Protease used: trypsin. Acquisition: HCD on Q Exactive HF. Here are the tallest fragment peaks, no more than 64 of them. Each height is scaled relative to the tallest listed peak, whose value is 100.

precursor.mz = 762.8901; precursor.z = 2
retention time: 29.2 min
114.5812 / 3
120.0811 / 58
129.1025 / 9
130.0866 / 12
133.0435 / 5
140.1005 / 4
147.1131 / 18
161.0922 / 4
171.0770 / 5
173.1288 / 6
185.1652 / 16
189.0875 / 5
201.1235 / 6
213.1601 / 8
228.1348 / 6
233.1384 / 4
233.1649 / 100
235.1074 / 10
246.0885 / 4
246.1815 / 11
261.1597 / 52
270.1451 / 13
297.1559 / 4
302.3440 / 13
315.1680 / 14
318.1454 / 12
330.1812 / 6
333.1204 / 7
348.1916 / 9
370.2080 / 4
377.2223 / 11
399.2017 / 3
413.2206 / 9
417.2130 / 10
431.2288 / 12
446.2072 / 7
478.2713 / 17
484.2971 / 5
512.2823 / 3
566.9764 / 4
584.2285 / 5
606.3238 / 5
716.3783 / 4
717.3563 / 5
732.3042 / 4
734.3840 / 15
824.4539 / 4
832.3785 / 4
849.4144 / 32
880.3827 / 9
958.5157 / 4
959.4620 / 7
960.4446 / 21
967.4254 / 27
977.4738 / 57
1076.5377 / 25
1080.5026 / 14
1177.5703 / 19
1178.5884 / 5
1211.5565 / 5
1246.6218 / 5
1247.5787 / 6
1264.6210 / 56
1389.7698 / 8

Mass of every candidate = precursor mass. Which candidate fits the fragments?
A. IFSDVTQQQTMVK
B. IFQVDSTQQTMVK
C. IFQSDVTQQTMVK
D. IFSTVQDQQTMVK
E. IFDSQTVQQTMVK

Option D.

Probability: 0.99
Peak labels: 120.0811 = F immonium, 129.1025 = y1-H2O, 130.0866 = y1-NH3, 147.1131 = y1, 161.0922 = internal-ST-CO, 171.0770 = internal-ST-H2O, 189.0875 = internal-ST, 228.1348 = internal-VQ, 233.1649 = a2, 235.1074 = internal-FS, 246.1815 = y2, 261.1597 = b2, 330.1812 = b3-H2O, 348.1916 = b3, 377.2223 = y3, 431.2288 = b4-H2O, 478.2713 = y4, 606.3238 = y5, 716.3783 = y6-H2O, 717.3563 = y6-NH3, 734.3840 = y6, 849.4144 = y7, 959.4620 = y8-H2O, 960.4446 = y8-NH3, 977.4738 = y8, 1076.5377 = y9, 1246.6218 = y11-H2O, 1264.6210 = y11
Looks chimeric with: ISNMISSTDDDISK, charge 2, m/z 763.36; its peaks: 201.1235 = b2, 315.1680 = b3, 446.2072 = b4, 967.4254 = y9, 1080.5026 = y10